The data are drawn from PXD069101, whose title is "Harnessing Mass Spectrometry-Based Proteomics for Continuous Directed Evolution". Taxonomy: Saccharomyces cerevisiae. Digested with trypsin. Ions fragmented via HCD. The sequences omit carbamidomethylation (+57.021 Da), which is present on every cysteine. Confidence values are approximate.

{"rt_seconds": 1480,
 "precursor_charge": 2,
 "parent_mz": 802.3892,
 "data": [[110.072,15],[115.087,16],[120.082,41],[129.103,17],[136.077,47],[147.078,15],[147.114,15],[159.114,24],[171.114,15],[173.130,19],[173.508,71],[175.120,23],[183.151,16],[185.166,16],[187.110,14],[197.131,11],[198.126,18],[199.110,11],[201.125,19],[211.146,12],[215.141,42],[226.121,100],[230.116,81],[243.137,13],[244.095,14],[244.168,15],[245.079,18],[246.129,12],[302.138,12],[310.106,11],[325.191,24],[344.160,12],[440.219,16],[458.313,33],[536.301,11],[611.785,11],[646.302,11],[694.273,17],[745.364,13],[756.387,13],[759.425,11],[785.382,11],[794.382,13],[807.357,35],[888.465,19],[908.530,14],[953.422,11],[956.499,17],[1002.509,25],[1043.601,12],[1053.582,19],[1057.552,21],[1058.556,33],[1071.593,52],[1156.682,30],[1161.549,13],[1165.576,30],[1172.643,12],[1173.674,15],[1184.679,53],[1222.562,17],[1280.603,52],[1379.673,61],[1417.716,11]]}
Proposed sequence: YDFHMLPSGLVNPN
Estimated confidence: 0.75
Explained peaks:
| m/z | ion |
|---|---|
| 230.116 | y2 |
| 344.160 | y3 |
| 694.273 | b5 |
| 807.357 | b6 |
| 1161.549 | b10 |
| 110.072 | imm(H) |
| 120.082 | imm(F) |
| 136.077 | imm(Y) |